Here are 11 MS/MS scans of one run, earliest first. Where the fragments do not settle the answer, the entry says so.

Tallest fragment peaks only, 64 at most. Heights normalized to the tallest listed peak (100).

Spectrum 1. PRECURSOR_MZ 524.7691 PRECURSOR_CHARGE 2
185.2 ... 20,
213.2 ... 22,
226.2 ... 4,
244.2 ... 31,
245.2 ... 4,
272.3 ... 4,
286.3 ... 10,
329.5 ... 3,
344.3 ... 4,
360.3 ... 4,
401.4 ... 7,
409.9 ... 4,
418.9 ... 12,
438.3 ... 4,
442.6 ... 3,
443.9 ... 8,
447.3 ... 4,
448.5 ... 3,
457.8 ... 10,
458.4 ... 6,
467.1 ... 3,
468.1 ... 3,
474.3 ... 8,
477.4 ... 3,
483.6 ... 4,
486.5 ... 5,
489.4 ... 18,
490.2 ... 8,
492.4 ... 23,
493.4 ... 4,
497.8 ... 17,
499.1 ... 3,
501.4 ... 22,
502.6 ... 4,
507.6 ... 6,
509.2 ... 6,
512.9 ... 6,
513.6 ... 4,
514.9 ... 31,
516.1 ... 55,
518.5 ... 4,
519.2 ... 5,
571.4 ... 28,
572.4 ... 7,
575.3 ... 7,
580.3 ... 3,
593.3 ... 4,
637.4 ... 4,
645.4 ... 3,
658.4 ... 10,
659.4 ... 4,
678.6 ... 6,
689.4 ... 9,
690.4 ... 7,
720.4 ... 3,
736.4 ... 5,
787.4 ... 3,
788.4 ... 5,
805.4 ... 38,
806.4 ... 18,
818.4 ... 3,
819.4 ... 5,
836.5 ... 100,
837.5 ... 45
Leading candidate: LVFNTDDPK [99%]
Modified residues: none; Share of listed intensity explained: 53%; Measured neutral mass: 1047.524 Da; Order taken from the database: L1-V2, N4-D6, P8-K9
Fragment annotation:
| m/z | ion |
|---|---|
| 244.2 | y2 +PK |
| 689.4 | y6 |
| 836.5 | y7 +F |
| 418.9 | y7++ |
| 213.2 | b2 +LV |
| 360.3 | b3 +F |
| 690.4 | b6 +NTD |
| 805.4 | b7 +D |
| 226.2 | y2-H2O |
| 818.4 | y7-H2O |
| 819.4 | y7-NH3 |
| 787.4 | b7-H2O |
| 788.4 | b7-NH3 |
| 185.2 | a2 |
| 474.3 | y4 or b4 |
| 516.1 | prec-H2O++ |
| 806.4 | b7 M+1 |
| 837.5 | y7 M+1 |

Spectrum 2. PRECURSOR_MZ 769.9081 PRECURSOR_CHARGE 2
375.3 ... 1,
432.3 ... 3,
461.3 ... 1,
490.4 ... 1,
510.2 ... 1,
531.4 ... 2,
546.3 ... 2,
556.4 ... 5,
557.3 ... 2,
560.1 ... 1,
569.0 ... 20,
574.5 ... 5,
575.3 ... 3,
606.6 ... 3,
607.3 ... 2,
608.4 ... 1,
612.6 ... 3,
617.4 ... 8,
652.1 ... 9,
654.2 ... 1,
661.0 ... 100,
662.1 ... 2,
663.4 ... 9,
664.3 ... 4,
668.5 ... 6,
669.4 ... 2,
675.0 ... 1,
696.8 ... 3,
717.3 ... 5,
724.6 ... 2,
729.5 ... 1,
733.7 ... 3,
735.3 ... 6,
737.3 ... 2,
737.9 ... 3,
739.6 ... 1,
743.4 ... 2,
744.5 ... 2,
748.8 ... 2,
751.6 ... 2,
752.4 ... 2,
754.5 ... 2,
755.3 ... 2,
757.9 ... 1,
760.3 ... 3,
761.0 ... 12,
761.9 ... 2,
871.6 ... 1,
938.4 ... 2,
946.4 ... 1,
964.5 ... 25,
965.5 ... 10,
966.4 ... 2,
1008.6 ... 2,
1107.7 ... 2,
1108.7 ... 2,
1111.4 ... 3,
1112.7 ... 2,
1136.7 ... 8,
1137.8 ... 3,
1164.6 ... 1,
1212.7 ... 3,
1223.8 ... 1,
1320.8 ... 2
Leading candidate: FAPSPTGNVHVGSLR [99%]
Modified residues: none; Share of listed intensity explained: 50%; Measured neutral mass: 1537.802 Da; Order taken from the database: F1-A2, P5-V9, G12-R15
Fragment annotation:
| m/z | ion |
|---|---|
| 432.3 | y4 |
| 531.4 | y5 +V |
| 668.5 | y6 +H |
| 569.0 | y11++ |
| 612.6 | y12++ +S |
| 661.0 | y13++ +P |
| 1107.7 | b11 |
| 652.1 | y13-H2O++ |
| 755.3 | b8-NH3 |
| 761.0 | prec-H2O++ |
| 669.4 | y6 M+1 |
| 1108.7 | b11 M+1 |

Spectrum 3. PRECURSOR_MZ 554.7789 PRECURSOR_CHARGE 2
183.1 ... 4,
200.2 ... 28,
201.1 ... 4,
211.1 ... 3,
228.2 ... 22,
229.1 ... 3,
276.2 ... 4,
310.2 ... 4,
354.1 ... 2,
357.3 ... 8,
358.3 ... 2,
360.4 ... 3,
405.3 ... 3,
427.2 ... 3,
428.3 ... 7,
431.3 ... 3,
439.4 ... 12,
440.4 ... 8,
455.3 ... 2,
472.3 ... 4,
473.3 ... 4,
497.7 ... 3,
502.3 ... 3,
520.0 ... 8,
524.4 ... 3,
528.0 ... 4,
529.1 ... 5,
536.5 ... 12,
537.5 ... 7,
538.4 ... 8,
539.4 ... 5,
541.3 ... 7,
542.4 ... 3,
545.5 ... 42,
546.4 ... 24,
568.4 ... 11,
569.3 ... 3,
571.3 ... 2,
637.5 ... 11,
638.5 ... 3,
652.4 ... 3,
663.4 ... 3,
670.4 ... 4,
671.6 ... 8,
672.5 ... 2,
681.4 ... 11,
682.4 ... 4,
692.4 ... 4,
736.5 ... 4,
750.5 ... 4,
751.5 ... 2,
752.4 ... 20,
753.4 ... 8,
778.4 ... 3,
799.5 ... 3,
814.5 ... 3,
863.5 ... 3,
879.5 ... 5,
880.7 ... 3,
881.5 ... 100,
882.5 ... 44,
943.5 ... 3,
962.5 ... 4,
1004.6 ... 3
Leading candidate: NIEALEEYK [99%]
Modified residues: none; Share of listed intensity explained: 66%; Measured neutral mass: 1107.543 Da; Order taken from the database: N1-I2
Fragment annotation:
| m/z | ion |
|---|---|
| 310.2 | y2 +YK |
| 439.4 | y3 +E |
| 568.4 | y4 +E |
| 681.4 | y5 +L |
| 752.4 | y6 +A |
| 881.5 | y7 +E |
| 228.2 | b2 +NI |
| 357.3 | b3 +E |
| 428.3 | b4 +A |
| 541.3 | b5 +L |
| 670.4 | b6 +E |
| 799.5 | b7 +E |
| 962.5 | b8 +Y |
| 663.4 | y5-H2O |
| 863.5 | y7-H2O |
| 211.1 | b2-NH3 |
| 524.4 | b5-NH3 |
| 652.4 | b6-H2O |
| 200.2 | a2 |
| 545.5 | prec-H2O++ |
| 358.3 | b3 M+1 |
| 542.4 | b5 M+1 |
| 569.3 | y4 M+1 |
| 682.4 | y5 M+1 |
| 753.4 | y6 M+1 |
| 882.5 | y7 M+1 |

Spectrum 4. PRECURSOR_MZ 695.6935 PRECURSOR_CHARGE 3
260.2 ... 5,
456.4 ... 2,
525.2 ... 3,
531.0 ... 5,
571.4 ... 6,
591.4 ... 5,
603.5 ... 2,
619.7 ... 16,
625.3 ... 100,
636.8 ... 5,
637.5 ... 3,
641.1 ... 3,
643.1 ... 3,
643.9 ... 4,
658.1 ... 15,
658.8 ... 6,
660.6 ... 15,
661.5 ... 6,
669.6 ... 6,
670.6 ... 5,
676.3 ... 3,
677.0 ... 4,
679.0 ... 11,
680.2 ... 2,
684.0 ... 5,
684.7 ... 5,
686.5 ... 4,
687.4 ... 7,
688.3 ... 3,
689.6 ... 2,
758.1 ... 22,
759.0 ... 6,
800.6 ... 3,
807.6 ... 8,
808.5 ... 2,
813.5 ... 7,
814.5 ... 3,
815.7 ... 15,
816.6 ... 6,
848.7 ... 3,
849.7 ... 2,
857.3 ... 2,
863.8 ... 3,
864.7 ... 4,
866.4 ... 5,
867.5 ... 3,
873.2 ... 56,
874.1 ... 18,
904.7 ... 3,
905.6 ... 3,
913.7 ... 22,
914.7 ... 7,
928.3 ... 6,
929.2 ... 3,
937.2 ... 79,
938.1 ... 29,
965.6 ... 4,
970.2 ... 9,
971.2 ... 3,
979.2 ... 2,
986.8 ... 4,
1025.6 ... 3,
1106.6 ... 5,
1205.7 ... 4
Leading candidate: LVKDDYAVRPDFYNELK [99%]
Modified residues: none; Share of listed intensity explained: 58%; Measured neutral mass: 2084.059 Da; Order taken from the database: Y6-V8, P10-D11, F12-E15
Fragment annotation:
| m/z | ion |
|---|---|
| 260.2 | y2 +LK |
| 813.5 | y6 |
| 1025.6 | y8 +PD |
| 591.4 | y9++ +R |
| 758.1 | y12++ +YAV |
| 815.7 | y13++ +D |
| 873.2 | y14++ +D |
| 937.2 | y15++ +K |
| 625.3 | y15+++ |
| 658.1 | y16+++ +V |
| 456.4 | b4 |
| 571.4 | b5 +D |
| 531.0 | b9++ |
| 913.7 | b15++ |
| 970.2 | b16++ +L |
| 814.5 | y6 M+1 |

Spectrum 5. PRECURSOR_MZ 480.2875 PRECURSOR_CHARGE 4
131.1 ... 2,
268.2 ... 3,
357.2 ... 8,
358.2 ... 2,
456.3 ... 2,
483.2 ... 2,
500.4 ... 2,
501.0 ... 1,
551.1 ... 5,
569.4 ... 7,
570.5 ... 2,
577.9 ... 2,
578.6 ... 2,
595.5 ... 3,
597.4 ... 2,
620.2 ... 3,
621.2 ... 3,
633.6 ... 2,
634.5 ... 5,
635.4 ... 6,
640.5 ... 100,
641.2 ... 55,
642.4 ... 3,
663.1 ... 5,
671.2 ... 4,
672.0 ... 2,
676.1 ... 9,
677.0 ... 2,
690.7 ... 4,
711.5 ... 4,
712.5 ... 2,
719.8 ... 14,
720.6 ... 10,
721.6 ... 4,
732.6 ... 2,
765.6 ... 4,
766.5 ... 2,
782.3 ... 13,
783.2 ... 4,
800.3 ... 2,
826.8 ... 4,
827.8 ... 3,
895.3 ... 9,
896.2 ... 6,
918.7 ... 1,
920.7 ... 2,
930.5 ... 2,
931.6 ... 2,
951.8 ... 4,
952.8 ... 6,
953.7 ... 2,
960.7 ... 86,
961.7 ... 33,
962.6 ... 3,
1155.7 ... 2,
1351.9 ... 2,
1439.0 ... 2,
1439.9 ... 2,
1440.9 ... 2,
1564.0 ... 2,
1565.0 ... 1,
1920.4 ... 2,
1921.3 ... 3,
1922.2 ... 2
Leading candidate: LHTILGIHPTIHLVEPK [60%] or something unlisted [40%]
Measured neutral mass: 1917.121 Da
Fragment annotation:
| m/z | ion |
|---|---|
| 671.2 | y12++ |
| 578.6 | b5 |
| 635.4 | b6 +G |
| 633.6 | y11-H2O++ |

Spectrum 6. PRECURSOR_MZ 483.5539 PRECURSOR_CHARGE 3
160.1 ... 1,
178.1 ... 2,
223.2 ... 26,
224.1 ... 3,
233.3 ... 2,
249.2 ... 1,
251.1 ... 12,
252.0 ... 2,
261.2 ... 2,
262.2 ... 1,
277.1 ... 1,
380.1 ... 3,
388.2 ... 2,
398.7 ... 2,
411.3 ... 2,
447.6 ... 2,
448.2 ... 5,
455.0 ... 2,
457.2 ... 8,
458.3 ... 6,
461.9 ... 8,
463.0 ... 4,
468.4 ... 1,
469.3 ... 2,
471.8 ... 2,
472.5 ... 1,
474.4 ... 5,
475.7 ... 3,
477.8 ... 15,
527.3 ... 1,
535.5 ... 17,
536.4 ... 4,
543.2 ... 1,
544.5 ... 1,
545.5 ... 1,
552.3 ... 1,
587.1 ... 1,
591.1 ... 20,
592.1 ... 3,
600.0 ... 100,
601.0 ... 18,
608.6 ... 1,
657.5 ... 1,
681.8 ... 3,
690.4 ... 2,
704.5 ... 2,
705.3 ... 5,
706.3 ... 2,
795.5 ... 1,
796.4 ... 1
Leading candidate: SYEFFGAHFTDK [99%]
Modified residues: none; Share of listed intensity explained: 62%; Measured neutral mass: 1447.640 Da; Order taken from the database: S1-Y2, G6-K12
Fragment annotation:
| m/z | ion |
|---|---|
| 388.2 | y7++ |
| 535.5 | y9++ +FF |
| 600.0 | y10++ +E |
| 251.1 | b2 +SY |
| 380.1 | b3 +E |
| 591.1 | y10-H2O++ |
| 223.2 | a2 |
| 477.8 | prec-H2O+++ |

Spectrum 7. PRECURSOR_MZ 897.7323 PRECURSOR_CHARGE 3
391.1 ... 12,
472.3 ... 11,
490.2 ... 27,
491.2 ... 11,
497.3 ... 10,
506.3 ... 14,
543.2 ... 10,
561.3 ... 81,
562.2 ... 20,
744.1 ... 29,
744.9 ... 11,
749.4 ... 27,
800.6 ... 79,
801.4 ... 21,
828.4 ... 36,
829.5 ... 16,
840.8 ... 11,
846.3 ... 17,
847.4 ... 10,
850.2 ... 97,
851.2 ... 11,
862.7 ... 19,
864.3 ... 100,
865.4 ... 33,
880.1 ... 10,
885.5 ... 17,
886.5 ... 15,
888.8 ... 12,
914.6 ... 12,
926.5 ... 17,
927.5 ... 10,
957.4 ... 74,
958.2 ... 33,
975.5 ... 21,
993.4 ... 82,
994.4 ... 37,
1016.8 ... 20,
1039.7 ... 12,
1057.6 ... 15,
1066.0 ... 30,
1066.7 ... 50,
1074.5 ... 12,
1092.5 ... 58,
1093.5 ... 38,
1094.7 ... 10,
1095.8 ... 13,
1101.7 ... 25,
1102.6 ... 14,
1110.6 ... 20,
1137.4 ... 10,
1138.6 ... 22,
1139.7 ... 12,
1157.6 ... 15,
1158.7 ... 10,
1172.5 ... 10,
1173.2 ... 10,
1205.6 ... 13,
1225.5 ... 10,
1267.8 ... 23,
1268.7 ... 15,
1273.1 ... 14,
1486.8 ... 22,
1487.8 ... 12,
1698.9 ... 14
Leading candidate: AEM(+15.99)AAAPAVETVEAEIVEDDQDDEK [99%]
Modified residues: oxidation on M3; Share of listed intensity explained: 68%; Measured neutral mass: 2690.175 Da; Order taken from the database: A1-M3, P7-V9, T11-V12, E13-E15, D20-Q21, D23-E24
Fragment annotation:
| m/z | ion |
|---|---|
| 391.1 | y3 +DEK |
| 506.3 | y4 +D |
| 749.4 | y6 +DQ |
| 864.3 | y7 +D |
| 993.4 | y8 +E |
| 497.3 | y8++ |
| 1092.5 | y9 +V |
| 1205.6 | y10 +I |
| 1066.0 | y19++ |
| 1101.7 | y20++ +A |
| 1137.4 | y21++ +A |
| 1172.5 | y22++ +A |
| 490.2 | b5 |
| 561.3 | b6 +A |
| 828.4 | b9 +PAV |
| 957.4 | b10 +E |
| 1157.6 | b12 +TV |
| 1486.8 | b15 +EAE |
| 744.1 | b15++ |
| 800.6 | b16++ +I |
| 1698.9 | b17 +V |
| 850.2 | b17++ |
| 914.6 | b18++ +E |
| 1273.1 | b24++ |
| 846.3 | y7-H2O |
| 1074.5 | y9-H2O |
| 472.3 | b5-H2O |
| 543.2 | b6-H2O |
| 491.2 | b5 M+1 |
| 562.2 | b6 M+1 |
| 829.5 | b9 M+1 |
| 865.4 | y7 M+1 |
| 994.4 | y8 M+1 |
| 1158.7 | b12 M+1 |
| 1487.8 | b15 M+1 |

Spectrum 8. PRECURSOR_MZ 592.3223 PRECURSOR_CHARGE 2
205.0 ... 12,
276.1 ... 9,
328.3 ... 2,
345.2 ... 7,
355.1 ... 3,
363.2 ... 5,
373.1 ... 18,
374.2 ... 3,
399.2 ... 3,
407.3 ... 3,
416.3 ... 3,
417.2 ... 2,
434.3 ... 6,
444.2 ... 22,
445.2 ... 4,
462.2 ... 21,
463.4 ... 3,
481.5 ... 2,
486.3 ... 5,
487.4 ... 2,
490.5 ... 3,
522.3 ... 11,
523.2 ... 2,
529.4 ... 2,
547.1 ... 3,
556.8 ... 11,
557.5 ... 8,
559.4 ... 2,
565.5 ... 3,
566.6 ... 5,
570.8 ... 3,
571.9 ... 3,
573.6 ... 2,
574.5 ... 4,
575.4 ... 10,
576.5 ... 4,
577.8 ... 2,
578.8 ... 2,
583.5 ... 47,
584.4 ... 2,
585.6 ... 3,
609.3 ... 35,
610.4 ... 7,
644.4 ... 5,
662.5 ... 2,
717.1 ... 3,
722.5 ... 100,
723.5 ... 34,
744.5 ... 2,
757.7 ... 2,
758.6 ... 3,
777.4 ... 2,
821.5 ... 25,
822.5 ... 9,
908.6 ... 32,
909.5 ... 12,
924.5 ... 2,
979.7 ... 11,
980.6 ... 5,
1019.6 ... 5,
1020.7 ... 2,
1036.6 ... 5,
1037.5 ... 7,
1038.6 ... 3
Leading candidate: FGASVISDFIK [99%]
Modified residues: none; Share of listed intensity explained: 80%; Measured neutral mass: 1182.630 Da; Order taken from the database: none
Fragment annotation:
| m/z | ion |
|---|---|
| 407.3 | y3 +FIK |
| 522.3 | y4 +D |
| 609.3 | y5 +S |
| 722.5 | y6 +I |
| 821.5 | y7 +V |
| 908.6 | y8 +S |
| 979.7 | y9 +A |
| 1036.6 | y10 +G |
| 205.0 | b2 +FG |
| 276.1 | b3 +A |
| 363.2 | b4 +S |
| 462.2 | b5 +V |
| 575.4 | b6 +I |
| 662.5 | b7 +S |
| 777.4 | b8 +D |
| 924.5 | b9 +F |
| 1037.5 | b10 +I |
| 345.2 | b4-H2O |
| 444.2 | b5-H2O |
| 644.4 | b7-H2O |
| 434.3 | a5 |
| 583.5 | prec-H2O++ |
| 445.2 | b5-H2O M+1 |
| 463.4 | b5 M+1 |
| 523.2 | y4 M+1 |
| 576.5 | b6 M+1 |
| 610.4 | y5 M+1 |
| 723.5 | y6 M+1 |
| 822.5 | y7 M+1 |
| 909.5 | y8 M+1 |
| 980.6 | y9 M+1 |
| 1038.6 | b10 M+1 |

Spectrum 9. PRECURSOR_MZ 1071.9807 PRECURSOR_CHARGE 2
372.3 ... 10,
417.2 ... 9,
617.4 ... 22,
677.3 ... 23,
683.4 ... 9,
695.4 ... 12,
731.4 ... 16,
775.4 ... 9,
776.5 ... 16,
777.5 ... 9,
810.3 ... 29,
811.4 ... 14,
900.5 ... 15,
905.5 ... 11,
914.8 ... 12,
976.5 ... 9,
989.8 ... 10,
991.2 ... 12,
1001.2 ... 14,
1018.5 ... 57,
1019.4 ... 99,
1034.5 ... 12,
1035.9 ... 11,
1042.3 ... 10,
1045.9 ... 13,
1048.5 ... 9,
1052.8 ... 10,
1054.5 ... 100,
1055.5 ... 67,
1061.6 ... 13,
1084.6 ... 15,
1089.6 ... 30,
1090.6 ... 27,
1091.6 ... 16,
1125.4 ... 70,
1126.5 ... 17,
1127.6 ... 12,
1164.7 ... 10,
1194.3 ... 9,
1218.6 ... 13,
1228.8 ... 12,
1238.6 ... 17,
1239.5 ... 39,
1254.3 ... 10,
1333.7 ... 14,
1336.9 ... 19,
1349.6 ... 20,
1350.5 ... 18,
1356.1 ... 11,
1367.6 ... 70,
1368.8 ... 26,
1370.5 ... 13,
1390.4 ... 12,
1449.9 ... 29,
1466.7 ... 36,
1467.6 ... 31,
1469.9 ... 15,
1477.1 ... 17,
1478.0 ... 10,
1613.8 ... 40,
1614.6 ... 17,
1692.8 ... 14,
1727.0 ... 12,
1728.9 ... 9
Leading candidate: MGDILFVELADEDDEFER [99%]
Modified residues: none; Share of listed intensity explained: 56%; Measured neutral mass: 2141.947 Da; Order taken from the database: M1-I4, D11-E12, D14-E15, F16-R18
Fragment annotation:
| m/z | ion |
|---|---|
| 695.4 | y5 |
| 810.3 | y6 +D |
| 1054.5 | y8 +DE |
| 1125.4 | y9 +A |
| 1238.6 | y10 +L |
| 1367.6 | y11 +E |
| 1466.7 | y12 +V |
| 1613.8 | y13 +F |
| 1727.0 | y14 +L |
| 417.2 | b4 |
| 677.3 | b6 +LF |
| 776.5 | b7 +V |
| 905.5 | b8 +E |
| 1018.5 | b9 +L |
| 1089.6 | b10 +A |
| 1333.7 | b12 +DE |
| 1692.8 | b15 +DDE |
| 1349.6 | y11-H2O |
| 777.5 | b7 M+1 |
| 811.4 | y6 M+1 |
| 1055.5 | y8 M+1 |
| 1126.5 | y9 M+1 |
| 1350.5 | y11-H2O M+1 |
| 1368.8 | y11 M+1 |
| 1467.6 | y12 M+1 |
| 1614.6 | y13 M+1 |

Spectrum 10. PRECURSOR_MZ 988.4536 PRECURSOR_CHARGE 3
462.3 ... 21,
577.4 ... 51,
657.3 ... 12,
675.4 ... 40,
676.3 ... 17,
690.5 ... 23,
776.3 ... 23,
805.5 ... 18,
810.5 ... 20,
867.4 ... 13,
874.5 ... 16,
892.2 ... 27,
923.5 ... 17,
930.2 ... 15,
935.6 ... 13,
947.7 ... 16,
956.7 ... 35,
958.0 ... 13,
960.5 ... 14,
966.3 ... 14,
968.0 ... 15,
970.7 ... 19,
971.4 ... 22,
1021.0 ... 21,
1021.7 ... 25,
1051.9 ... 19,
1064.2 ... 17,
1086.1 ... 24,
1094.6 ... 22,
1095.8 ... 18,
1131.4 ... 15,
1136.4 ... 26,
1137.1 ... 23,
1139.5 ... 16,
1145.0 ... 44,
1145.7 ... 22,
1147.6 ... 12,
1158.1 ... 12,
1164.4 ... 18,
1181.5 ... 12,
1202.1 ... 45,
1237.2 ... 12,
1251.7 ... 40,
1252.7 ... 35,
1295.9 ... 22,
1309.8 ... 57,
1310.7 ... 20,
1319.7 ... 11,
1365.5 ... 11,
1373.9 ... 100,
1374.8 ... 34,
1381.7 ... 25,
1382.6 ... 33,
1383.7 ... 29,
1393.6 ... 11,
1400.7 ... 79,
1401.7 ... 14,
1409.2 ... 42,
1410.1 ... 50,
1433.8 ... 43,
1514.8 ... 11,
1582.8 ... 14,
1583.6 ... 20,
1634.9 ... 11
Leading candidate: KMESANYSDDGIATVSLEEFTNVDEAK [90%]
Modified residues: none; Share of listed intensity explained: 39%; Measured neutral mass: 2962.339 Da; Order taken from the database: K1-A13, T14-V15, S16-L17, D24-E25
Fragment annotation:
| m/z | ion |
|---|---|
| 462.3 | y4 |
| 675.4 | y6 +NV |
| 776.3 | y7 +T |
| 923.5 | y8 +F |
| 1381.7 | y12 |
| 1382.6 | b13 |
| 1582.8 | b15 +TV |
| 892.2 | b17++ +SL |
| 956.7 | b18++ +E |
| 1021.0 | b19++ +E |
| 1094.6 | b20++ +F |
| 1145.0 | b21++ +T |
| 1202.1 | b22++ +N |
| 1251.7 | b23++ +V |
| 1373.9 | b25++ +DE |
| 1409.2 | b26++ +A |
| 657.3 | y6-H2O |
| 1181.5 | y10 or b11-NH3 |
| 676.3 | y6 M+1 |
| 1383.7 | b13 M+1 |

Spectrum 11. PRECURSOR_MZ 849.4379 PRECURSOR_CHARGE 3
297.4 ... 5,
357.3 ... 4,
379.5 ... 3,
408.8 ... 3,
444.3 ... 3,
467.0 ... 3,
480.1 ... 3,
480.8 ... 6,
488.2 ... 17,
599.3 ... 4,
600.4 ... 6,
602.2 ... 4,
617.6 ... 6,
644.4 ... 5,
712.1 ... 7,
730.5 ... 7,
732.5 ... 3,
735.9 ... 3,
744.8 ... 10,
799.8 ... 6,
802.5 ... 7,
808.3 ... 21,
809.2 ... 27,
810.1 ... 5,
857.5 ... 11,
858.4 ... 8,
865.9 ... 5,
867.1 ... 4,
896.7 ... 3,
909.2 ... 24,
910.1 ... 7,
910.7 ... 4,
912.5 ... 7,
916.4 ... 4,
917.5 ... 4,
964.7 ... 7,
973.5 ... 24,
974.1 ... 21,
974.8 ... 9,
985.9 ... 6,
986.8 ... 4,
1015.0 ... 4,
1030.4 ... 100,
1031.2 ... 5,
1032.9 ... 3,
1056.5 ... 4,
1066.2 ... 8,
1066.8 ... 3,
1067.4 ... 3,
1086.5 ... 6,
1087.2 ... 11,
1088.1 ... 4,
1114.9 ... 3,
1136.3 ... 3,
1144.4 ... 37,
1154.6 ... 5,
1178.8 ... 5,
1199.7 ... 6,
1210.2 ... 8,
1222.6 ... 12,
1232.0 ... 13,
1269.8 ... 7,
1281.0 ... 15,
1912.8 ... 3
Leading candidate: GAMDIIESIESLNDVKDVLELSR [99%]
Modified residues: none; Share of listed intensity explained: 46%; Measured neutral mass: 2545.292 Da; Order taken from the database: G1-M3, D4-I5, S8-I9, E10-L12, N13-R23
Fragment annotation:
| m/z | ion |
|---|---|
| 644.4 | y11++ |
| 809.2 | y14++ +ESL |
| 909.2 | y16++ +SI |
| 973.5 | y17++ +E |
| 1030.4 | y18++ +I |
| 1144.4 | y20++ +DI |
| 488.2 | b5 |
| 730.5 | b7 +IE |
| 599.3 | y5-H2O |
| 1269.8 | y11-H2O |
| 912.5 | b9-H2O |
| 744.8 | b14++ or y13++ |

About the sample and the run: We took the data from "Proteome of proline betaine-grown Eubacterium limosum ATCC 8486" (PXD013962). The analysed material came from Eubacterium limosum. The protease used was trypsin. Instrument | Orbitrap Fusion. Fragments were measured at unit resolution, so match them within 0.5 m/z.